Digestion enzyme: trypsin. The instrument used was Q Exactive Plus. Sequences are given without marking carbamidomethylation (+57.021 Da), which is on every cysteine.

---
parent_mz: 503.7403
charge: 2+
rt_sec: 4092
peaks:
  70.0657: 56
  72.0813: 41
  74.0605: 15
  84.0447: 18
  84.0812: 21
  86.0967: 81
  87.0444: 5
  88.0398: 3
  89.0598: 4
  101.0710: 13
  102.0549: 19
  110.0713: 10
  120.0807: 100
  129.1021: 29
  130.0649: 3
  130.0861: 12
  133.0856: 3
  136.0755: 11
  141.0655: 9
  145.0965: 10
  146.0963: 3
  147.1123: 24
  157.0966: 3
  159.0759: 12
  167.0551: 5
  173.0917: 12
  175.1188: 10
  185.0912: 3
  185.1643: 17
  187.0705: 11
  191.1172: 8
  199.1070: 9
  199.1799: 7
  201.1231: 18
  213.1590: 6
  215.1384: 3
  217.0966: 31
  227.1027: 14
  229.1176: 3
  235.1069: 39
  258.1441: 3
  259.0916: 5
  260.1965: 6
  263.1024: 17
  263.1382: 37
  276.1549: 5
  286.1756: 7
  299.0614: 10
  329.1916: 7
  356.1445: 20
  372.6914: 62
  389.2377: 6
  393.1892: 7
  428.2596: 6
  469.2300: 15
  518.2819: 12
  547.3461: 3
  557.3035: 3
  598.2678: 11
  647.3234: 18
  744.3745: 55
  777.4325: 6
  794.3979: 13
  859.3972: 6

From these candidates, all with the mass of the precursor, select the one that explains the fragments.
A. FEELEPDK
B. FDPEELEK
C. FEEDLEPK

Candidate B.

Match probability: 99%
Peak labels: 147.1123: y1+; 276.1549: y2+; 389.2377: y3+; 518.2819: y4+; 647.3234: y5+; 744.3745: y6+; 372.6914: y6++; 859.3972: y7+; 263.1024: b2+; 129.1021: y1-H2O+; 130.0861: y1-NH3+; 258.1441: y2-H2O+; 235.1069: a2+; 199.1070: internal PE-CO; 227.1027: internal PE; 259.0916: internal EE; 356.1445: internal PEE; 469.2300: internal PEEL; 598.2678: internal PEELE; 70.0657: imm(P); 84.0447: imm(E-H2O); 84.0812: imm(K-NH3); 86.0967: imm(L/I); 88.0398: imm(D); 102.0549: imm(E); 120.0807: imm(F)